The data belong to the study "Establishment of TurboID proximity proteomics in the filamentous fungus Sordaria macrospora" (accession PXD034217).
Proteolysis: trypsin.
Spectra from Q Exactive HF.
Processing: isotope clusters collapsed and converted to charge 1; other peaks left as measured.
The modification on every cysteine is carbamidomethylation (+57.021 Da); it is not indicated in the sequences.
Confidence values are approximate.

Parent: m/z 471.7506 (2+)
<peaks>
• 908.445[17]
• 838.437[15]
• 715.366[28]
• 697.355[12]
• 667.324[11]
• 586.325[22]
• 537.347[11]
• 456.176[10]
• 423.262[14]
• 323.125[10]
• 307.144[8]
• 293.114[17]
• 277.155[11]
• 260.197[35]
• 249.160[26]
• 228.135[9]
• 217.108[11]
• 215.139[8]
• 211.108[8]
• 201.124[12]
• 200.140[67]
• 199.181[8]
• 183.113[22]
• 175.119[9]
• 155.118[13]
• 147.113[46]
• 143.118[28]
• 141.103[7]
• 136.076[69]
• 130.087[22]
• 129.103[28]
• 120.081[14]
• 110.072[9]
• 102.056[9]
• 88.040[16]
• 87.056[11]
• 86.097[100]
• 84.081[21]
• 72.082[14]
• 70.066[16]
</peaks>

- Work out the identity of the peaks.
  [(147.113, "y1 +K"), (260.197, "y2 +L"), (423.262, "y3 +Y"), (586.325, "y4 +Y"), (715.366, "y5 +E"), (228.135, "b2 +NL"), (129.103, "y1-H2O"), (130.087, "y1-NH3"), (697.355, "y5-H2O"), (211.108, "b2-NH3"), (87.056, "a1"), (200.140, "a2"), (249.160, "internal-YL-CO"), (277.155, "internal-YL"), (293.114, "internal-EY"), (456.176, "internal-EYY"), (84.081, "immonium K-NH3"), (86.097, "immonium L/I"), (102.056, "immonium E"), (136.076, "immonium Y")]

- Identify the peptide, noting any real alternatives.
  1. NLEYYLK (99%)

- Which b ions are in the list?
  b2.